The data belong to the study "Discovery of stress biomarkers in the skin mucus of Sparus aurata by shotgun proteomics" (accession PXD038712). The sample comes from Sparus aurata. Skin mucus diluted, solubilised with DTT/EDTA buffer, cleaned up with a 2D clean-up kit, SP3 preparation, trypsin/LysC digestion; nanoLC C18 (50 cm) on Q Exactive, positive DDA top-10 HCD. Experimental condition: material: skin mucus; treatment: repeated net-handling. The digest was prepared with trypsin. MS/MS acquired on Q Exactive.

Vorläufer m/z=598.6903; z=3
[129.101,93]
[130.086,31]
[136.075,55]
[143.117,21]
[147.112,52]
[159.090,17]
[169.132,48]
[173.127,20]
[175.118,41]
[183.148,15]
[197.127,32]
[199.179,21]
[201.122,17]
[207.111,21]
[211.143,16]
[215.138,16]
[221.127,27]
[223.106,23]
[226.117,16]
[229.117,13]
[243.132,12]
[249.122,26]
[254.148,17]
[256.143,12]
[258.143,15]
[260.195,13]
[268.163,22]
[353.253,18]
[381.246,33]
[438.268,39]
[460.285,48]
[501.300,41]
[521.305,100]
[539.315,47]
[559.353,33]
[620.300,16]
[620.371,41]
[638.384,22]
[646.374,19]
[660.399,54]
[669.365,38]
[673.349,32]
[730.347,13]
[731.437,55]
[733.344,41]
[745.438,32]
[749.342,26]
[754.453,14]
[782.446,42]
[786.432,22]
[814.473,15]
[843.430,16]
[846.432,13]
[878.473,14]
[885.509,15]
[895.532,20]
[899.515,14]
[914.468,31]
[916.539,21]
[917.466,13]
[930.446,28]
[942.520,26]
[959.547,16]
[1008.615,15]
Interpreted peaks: 147.112 y1 +K; 501.300 y5; 673.349 y7 +GD; 786.432 y8 +I; 899.515 y9 +L; 620.371 y12²⁺ +NIL; 669.365 b6; 782.446 b7 +I; 895.532 b8 +L; 1008.615 b9 +L; 129.101 y1-H2O; 130.086 y1-NH3; 201.122 y2-NH3; 754.453 a7; 258.143 int SVA
Best hit: IRGDINILLIGDPSVAK
P(correct): 0.99
Also possible: n/a
Mods: none
Chemical formula: C80H140N22O24
Intensity explained: 27%
Cleavages seen: 8 of 16
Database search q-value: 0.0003
Taxon: Sparus aurata
Precursor neutral mass: 1793.049 Da
Likely co-fragmented peptide: KYSPQEIAM[+15.9949]ATVTALR, 3+, precursor 598.98. Ions: 175.118 y1; 460.285 y4; 559.353 y5; 660.399 y6; 731.437 y7; 733.344 b6; 846.432 b7; 878.473 y8; 917.466 b8